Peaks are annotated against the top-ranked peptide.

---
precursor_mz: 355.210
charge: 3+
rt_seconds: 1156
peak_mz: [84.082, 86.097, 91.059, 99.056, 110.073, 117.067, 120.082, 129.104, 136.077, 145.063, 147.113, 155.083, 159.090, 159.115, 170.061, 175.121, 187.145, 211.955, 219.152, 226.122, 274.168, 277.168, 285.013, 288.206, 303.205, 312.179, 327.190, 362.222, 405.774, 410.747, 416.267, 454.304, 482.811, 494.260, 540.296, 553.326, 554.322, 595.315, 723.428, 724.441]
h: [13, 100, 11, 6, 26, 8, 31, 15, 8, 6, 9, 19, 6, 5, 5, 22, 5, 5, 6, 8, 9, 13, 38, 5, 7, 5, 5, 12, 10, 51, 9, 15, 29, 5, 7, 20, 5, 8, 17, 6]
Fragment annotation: 86.097 -> imm L/I, 410.747 -> y7++, 110.073 -> imm H, 175.121 -> y1, 553.326 -> y4, 155.083 -> internal PG, 723.428 -> y6, 277.168 -> y4++, 362.222 -> y6++, 416.267 -> y3, 274.168 -> y7+++, 226.122 -> b3-H2O, 117.067 -> a2, 145.063 -> b2, 288.206 -> y2
Candidates:
1) GSVPGIHQLR (near certain, 99%)
Modifications: none; Formula: C46H78N16O13; Matched intensity: 55%; Cleavages seen: 7 of 9; Source protein: ATP-dependent clpX-like chaperone, mitochondrial (CLPX, O76031); Residues: 364-373; Protein's organism: Homo sapiens; Observed mass: 1062.608 Da; Termini: one end was not made by the enzyme; Order not fixed by the main ion series: G1-S2, G5-I6

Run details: Taxonomy: Homo sapiens. Sample conditions: strain: HK-2; material: cells. Digestion enzyme: trypsin. How were the spectra acquired? On Q Exactive, using HCD.